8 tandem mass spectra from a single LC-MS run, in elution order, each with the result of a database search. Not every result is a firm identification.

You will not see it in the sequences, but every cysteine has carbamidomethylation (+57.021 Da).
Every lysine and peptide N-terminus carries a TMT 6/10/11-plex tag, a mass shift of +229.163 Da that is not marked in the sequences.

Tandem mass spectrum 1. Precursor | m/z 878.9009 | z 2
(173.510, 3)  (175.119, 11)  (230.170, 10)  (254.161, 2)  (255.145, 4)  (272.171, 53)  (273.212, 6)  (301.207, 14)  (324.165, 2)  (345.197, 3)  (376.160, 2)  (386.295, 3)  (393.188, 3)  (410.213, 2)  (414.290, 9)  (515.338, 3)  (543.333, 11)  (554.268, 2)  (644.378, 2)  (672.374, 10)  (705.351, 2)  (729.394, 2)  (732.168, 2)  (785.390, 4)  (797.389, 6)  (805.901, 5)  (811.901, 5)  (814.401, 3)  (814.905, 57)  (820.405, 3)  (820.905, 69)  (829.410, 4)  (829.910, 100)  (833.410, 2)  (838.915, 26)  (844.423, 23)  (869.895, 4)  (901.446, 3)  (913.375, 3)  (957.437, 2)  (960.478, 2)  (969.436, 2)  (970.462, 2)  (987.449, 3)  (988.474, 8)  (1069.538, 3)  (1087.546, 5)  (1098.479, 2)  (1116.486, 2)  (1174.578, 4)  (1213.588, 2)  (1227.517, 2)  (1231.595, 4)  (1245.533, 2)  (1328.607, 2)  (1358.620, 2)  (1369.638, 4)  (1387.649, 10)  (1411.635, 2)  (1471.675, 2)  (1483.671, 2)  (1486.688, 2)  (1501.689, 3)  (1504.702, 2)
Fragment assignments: 175.119 y1 +R | 272.171 y2 +P | 913.375 y9 | 301.207 b1 +A | 414.290 b2 +L | 543.333 b3 +E | 672.374 b4 +E | 729.394 b5 +G | 844.423 b6 +D | 901.446 b7 +G | 988.474 b8 +S | 1087.546 b9 +V | 1174.578 b10 +S | 1231.595 b11 +G | 254.161 y2-H2O | 255.145 y2-NH3 | 376.160 y7-H2O^2 | 987.449 y11-H3PO4 | 1116.486 y12-H3PO4 | 1245.533 y13-H3PO4 | 1358.620 y14-H3PO4 | 970.462 b8-H2O | 1069.538 b9-H2O | 1213.588 b11-H2O | 1387.649 b13-H3PO4 | 273.212 a1 | 386.295 a2 | 515.338 a3 | 644.378 a4 | 960.478 a8 | 829.910 precursor-H3PO4^2 | 869.895 precursor-H2O^2 | 230.170 intact tag
Candidates:
1. ALEEGDGSVSGSS[Phospho]PR (confidence 95%)

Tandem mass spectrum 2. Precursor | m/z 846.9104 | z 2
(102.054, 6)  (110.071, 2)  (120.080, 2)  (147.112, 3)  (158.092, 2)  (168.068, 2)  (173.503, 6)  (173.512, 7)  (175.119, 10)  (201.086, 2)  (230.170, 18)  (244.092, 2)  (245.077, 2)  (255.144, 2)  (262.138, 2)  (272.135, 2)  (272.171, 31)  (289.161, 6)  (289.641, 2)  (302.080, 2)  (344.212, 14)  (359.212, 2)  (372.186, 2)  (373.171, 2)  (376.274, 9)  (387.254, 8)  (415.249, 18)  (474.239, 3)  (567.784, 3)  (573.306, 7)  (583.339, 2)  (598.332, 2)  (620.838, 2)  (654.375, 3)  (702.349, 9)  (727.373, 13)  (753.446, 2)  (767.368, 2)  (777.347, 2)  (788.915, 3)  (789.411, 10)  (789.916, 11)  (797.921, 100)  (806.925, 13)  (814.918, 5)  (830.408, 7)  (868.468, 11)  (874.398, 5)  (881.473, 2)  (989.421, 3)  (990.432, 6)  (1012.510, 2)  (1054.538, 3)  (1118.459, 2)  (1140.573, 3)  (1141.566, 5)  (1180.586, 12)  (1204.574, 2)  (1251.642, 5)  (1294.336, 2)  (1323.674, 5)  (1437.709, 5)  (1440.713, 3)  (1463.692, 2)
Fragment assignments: 175.119 y1 +R | 272.171 y2 +P | 344.212 b1 +N | 415.249 b2 +A | 583.339 b4 +PA | 654.375 b5 +A | 753.446 b6 +V | 868.468 b7 +D | 1054.538 b9 +EG | 1141.566 b10 +S | 158.092 y1-NH3 | 255.144 y2-NH3 | 598.332 y6-H3PO4 | 727.373 y7-H3PO4 | 1012.510 y10-H3PO4 | 1180.586 y12-H3PO4 | 1323.674 b12-H3PO4 | 387.254 a2 | 797.921 precursor-H3PO4^2 | 245.077 internal DE | 102.054 E immonium | 230.170 intact tag
Candidates:
1. NAPAAVDEGSIS[Phospho]PR (confidence 98%)

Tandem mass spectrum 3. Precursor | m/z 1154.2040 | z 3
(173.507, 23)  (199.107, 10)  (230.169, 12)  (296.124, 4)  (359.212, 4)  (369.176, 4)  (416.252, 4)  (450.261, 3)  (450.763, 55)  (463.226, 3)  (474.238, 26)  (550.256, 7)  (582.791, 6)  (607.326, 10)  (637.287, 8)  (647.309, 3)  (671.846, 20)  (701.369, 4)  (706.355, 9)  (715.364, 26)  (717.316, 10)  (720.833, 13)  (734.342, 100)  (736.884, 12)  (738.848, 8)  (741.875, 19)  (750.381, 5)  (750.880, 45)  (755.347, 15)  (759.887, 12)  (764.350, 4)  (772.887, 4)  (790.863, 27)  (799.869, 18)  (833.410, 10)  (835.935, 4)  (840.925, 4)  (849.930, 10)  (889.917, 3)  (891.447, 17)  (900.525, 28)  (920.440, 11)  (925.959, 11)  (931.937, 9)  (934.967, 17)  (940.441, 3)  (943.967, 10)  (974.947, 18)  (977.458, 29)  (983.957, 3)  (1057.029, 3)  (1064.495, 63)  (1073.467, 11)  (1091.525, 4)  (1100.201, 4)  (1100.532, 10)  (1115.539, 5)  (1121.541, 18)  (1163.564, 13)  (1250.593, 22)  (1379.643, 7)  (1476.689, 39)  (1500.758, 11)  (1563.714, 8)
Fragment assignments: 463.226 y5 | 550.256 y6 +S | 637.287 y7 +S | 734.342 y8 +P | 833.410 y9 +V | 920.440 y10 +S | 977.458 y11 +G | 1064.495 y12 +S | 1163.564 y13 +V | 1250.593 y14 +S | 1379.643 y15 +E | 1476.689 y16 +P | 738.848 y16^2 | 1563.714 y17 +S | 931.937 y20^2 +PTT | 359.212 b1 +E | 474.238 b2 +D | 416.252 b3^2 +K | 720.833 b8^2 | 764.350 b9^2 +S | 799.869 b10^2 +A | 717.316 y8-NH3 | 900.525 b4-H3PO4 | 450.763 b4-H3PO4^2 | 582.791 b6-H2O^2 | 607.326 b7-H3PO4^2 | 647.309 b7-H2O^2 | 671.846 b8-H3PO4^2 | 715.364 b9-H3PO4^2 | 755.347 b9-H2O^2 | 1500.758 b10-H3PO4 | 750.880 b10-H3PO4^2 | 790.863 b10-H2O^2 | 849.930 b12-H3PO4^2 | 889.917 b12-H2O^2 | 940.441 b13-H2O^2 | 943.967 b14-H3PO4^2 | 983.957 b14-H2O^2 | 1100.532 b17-H3PO4^2 | 1121.541 precursor-H3PO4^3 | 199.107 internal PT | 230.169 intact tag
Candidates:
1. EDKS[Phospho]PSEESAPTTSPESVSGSVPSSGSSGR (confidence 98%)

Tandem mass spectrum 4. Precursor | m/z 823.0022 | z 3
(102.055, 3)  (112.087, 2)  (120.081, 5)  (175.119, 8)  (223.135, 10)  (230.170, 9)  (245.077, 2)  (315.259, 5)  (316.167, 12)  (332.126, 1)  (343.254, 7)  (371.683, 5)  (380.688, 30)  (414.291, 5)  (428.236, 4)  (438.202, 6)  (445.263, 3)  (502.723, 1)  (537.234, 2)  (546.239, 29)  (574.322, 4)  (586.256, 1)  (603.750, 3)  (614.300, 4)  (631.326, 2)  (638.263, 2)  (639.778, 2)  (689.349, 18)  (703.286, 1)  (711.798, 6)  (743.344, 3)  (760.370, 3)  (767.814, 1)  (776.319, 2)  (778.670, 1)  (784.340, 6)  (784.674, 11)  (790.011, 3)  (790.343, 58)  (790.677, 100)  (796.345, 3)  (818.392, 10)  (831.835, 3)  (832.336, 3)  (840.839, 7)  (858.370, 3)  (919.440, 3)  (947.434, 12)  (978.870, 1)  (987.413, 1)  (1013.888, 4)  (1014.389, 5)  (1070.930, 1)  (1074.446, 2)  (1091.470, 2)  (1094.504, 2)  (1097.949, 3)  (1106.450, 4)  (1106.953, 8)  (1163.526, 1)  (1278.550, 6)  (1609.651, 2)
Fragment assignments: 175.119 y1 +R | 445.263 y4 +GGR | 223.135 y4^2 | 631.326 y6 +GE | 316.167 y6^2 | 760.370 y7 +E | 380.688 y7^2 | 438.202 y8^2 +D | 502.723 y9^2 +E | 1091.470 y10 +S | 546.239 y10^2 | 603.750 y11^2 +D | 343.254 b1 +I | 414.291 b2 +A | 574.322 b3 +C | 689.349 b4 +D | 818.392 b5 +E | 947.434 b6 +E | 1094.504 b7 +F | 428.236 y4-NH3 | 614.300 y6-NH3 | 743.344 y7-NH3 | 371.683 y7-H2O^2 | 858.370 y8-NH3 | 987.413 y9-NH3 | 1074.446 y10-NH3 | 537.234 y10-H2O^2 | 638.263 y12-H3PO4^2 | 711.798 y13-H3PO4^2 | 776.319 y14-H3PO4^2 | 840.839 y15-H3PO4^2 | 1013.888 y18-H3PO4^2 | 1163.526 b8-H3PO4 | 1278.550 b9-H3PO4 | 1609.651 b12-H3PO4 | 1097.949 b18-H3PO4^2 | 315.259 a1 | 919.440 a6 | 790.343 precursor-H3PO4^3 | 245.077 internal DE | 102.055 E immonium | 112.087 R-NH3 immonium | 120.081 F immonium | 230.170 intact tag | 790.677 precursor-H3PO4^3 M+1 | 1014.389 y18-H3PO4^2 M+1
Candidates:
1. IACDEEFS[Phospho]DSEDEGEGGRR (confidence 99%)

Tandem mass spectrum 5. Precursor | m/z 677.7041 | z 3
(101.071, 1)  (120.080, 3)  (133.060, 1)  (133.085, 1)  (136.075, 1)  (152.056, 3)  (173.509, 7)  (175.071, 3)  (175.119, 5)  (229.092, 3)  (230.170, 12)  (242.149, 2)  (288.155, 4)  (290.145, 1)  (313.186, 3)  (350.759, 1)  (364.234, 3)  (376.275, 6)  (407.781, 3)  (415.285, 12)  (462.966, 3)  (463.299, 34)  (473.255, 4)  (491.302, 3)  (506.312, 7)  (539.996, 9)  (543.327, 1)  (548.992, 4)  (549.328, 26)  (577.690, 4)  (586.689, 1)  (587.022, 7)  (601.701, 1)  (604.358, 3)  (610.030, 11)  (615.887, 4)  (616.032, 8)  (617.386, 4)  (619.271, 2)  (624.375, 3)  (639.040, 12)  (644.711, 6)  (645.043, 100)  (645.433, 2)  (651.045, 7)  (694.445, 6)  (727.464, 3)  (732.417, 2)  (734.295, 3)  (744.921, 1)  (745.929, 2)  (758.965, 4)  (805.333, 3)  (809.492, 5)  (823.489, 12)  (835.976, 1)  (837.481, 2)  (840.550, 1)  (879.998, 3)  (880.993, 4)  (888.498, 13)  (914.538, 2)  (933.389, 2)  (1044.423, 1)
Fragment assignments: 350.759 b2^2 +KL | 407.781 b3^2 +N | 694.445 b6^2 +KTD | 758.965 b7^2 +E | 823.489 b8^2 +E | 175.071 y2-H3PO4 | 288.155 y3-H3PO4 | 914.538 b10-H3PO4^2 | 645.043 precursor-H3PO4^3 | 230.170 intact tag
Candidates:
1. KLNKTDEEIS[Phospho]S (confidence 95%)

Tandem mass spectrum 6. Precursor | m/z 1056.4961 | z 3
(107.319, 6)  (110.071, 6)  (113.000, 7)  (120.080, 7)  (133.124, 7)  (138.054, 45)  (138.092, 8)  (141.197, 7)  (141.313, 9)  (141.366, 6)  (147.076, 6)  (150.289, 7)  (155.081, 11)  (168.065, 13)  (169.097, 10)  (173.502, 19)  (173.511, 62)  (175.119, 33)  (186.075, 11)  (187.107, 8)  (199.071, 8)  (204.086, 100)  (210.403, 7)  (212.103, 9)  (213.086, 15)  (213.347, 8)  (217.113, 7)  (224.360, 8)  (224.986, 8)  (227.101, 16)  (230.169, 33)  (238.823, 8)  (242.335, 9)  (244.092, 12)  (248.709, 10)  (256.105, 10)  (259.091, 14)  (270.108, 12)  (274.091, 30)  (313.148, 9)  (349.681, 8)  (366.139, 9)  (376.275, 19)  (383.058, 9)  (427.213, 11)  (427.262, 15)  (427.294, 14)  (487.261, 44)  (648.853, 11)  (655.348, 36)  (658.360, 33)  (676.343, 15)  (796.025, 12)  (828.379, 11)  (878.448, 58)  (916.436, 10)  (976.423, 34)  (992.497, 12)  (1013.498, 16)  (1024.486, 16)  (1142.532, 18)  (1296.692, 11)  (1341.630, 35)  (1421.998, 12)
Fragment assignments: 175.119 y1 +R | 487.261 y4 +PSQ | 655.348 y6 +PA | 976.423 y9 +PGS[Phospho] | 658.360 b4 | 1013.498 b7 +PEE | 1142.532 b8 +E | 1341.630 b10 +AQ | 878.448 y9-H3PO4 | 828.379 y17-NH3^2 | 270.108 internal GPD | 313.148 internal PSQ | 230.169 intact tag
Candidates:
1. LGEEPEEEAQGPDAPAAASLPGS[Phospho]PAPSQR (confidence 90%)

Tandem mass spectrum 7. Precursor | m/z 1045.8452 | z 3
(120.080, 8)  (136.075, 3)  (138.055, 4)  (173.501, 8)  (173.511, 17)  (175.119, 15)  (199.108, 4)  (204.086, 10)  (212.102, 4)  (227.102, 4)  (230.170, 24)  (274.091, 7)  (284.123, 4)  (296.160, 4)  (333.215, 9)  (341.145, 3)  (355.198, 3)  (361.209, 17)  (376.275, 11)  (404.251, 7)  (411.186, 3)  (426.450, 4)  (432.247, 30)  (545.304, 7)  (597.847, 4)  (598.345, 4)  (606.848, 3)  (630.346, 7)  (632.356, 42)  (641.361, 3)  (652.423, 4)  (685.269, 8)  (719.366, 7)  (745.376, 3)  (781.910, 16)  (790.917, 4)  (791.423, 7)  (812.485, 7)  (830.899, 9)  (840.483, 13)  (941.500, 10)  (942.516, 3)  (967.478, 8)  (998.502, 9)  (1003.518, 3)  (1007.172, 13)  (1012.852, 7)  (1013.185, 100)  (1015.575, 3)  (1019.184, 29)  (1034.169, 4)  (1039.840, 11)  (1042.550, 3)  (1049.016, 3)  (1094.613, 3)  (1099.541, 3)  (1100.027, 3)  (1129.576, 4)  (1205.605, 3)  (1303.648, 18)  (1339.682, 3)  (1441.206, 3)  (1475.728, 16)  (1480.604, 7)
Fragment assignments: 175.119 y1 +R | 545.304 y4 +QIE | 745.376 y6 +AE | 941.500 y8 +PV | 1042.550 y9 +T | 1129.576 y10 +S | 1475.728 y14 | 361.209 b1 +M | 432.247 b2 +A | 630.346 b4 +PT | 840.483 b6 +PI | 597.847 b9^2 +PTR | 830.899 b13^2 | 1099.541 y21-H3PO4^2 | 1303.648 y25-H3PO4^2 | 632.356 b10-H3PO4^2 | 781.910 b13-H3PO4^2 | 998.502 b18-H3PO4^2 | 1049.016 b19-H3PO4^2 | 333.215 a1 | 404.251 a2 | 812.485 a6 | 1013.185 precursor-H3PO4^3 | 1039.840 precursor-H2O^3 | 199.108 internal PT | 296.160 internal PTP | 230.170 intact tag | 598.345 b9^2 M+1
Candidates:
1. MAPTPIPTRS[Phospho]PSDSSTASTPVAEQIER (confidence 90%)
2. MAPTPIPTRSPS[Phospho]DSSTASTPVAEQIER (confidence 5%)
The doubt is over which residue is modified.

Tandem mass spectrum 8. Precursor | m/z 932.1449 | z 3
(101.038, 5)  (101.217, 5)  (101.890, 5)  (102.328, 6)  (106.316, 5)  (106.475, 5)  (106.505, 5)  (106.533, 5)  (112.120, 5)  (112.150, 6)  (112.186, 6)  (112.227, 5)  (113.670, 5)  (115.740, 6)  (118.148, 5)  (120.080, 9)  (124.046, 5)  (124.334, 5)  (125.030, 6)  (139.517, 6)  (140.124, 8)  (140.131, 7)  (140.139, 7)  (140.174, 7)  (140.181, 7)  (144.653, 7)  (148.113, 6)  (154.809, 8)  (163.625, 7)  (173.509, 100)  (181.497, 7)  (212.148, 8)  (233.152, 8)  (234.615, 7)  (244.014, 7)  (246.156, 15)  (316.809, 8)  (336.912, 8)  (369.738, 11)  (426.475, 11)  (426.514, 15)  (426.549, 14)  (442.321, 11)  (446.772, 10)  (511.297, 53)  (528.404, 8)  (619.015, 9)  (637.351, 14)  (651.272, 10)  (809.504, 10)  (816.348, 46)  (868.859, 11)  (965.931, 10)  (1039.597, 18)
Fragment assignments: 246.156 y2 +AR | 816.348 y7 | 442.321 b2 +VL | 809.504 b6 | 1039.597 b8 +TE | 120.080 F immonium
Candidates:
1. VLPAQATEYAFAFIQVPQDDDAR (confidence 60%)

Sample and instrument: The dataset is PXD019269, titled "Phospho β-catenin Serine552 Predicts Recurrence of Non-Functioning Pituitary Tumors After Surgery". Origin (species): Homo sapiens. Phosphoproteomic comparison of non-functioning pituitary neuroendocrine tumours grouped as non-invasive/non-recurrent, invasive and recurrent, aiming to find phosphorylation markers of recurrence after surgery. Tumour lysates were pooled per subgroup, TMT 4-plex labelled, combined, fractionated into 12 fractions and each fraction run in duplicate. Recorded for this sample: material: pituitary tumour tissue; clinical group: non-functioning pituitary tumour; extract: TiO2 phosphopeptide enrichment; tmt channels: non-invasive/non-recurrent (126), invasive (127, 129), recurrent (130); fraction: bRPLC fraction 2. The digesting enzyme was trypsin. Acquired on LTQ Orbitrap with HCD.